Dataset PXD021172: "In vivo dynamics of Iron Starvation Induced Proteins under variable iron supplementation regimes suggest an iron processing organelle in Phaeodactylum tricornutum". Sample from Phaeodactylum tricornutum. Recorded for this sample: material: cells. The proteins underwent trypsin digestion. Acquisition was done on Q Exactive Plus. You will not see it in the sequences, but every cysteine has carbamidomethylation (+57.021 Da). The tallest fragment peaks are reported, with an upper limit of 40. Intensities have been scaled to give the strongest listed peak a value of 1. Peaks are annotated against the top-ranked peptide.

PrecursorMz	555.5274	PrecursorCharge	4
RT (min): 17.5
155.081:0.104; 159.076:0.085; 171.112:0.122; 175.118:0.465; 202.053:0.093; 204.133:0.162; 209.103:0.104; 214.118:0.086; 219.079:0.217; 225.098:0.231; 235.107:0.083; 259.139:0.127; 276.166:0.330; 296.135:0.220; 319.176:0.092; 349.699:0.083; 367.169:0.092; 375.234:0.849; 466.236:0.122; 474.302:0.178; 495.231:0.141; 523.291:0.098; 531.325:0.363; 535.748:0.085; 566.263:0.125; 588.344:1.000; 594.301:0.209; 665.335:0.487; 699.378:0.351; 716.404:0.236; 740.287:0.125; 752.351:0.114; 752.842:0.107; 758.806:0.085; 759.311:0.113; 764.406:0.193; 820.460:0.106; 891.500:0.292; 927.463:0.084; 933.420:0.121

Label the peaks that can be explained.
175.12 y1 +R | 276.17 y2 +T | 375.23 y3 +V | 474.30 y4 +V | 531.33 y5 +G | 588.34 y6 +G | 716.40 y7 +Q | 171.11 b2 +VA | 466.24 b5 +SHA | 594.30 b6 +Q | 665.34 b7 +A | 764.41 b8 +V | 927.46 b9 +Y | 752.35 b14^2 | 259.14 y2-NH3 | 699.38 y7-NH3 | 349.70 y7-H2O^2 | 159.08 int. AS | 209.10 int. HA | 214.12 int. GGV | 219.08 int. M[+15.9949]A | 225.10 int. SH | 296.14 int. ASH | 367.17 int. ASHA

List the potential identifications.
VASHAQAVYKDM[+15.9949]ADQGGVVTR
ID confidence: very high
Alternatives: none